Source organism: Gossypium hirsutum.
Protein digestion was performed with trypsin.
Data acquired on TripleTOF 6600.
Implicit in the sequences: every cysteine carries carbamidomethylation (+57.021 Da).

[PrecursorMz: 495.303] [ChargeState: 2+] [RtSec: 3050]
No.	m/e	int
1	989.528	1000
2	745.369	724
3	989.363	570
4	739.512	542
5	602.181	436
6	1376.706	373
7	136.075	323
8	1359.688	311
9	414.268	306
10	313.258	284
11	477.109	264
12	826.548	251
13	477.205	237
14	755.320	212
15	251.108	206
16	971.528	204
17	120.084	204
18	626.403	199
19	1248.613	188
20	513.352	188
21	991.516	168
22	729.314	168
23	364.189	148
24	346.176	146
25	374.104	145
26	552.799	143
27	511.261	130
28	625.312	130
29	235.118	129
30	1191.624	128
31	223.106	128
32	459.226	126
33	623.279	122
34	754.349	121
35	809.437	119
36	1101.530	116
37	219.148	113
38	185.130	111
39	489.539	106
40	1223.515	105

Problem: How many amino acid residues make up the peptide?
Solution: Its length is 9 residues.

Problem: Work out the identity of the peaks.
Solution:
414.268: y4
739.512: y7 +ILV
826.548: y8 +S
364.189: b3 +YSI
346.176: b3-H2O
223.106: a2
136.075: imm. Y

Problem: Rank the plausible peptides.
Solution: YSILVPGIK 0.98

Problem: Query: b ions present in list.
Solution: b3.

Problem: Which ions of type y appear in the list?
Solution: y4, y7 and y8.

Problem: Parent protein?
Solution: tripeptidyl-peptidase II (LOC107904614, A0A1U8JCX3), residues 982 to 990; the same sequence is also encoded elsewhere (other genes: 1).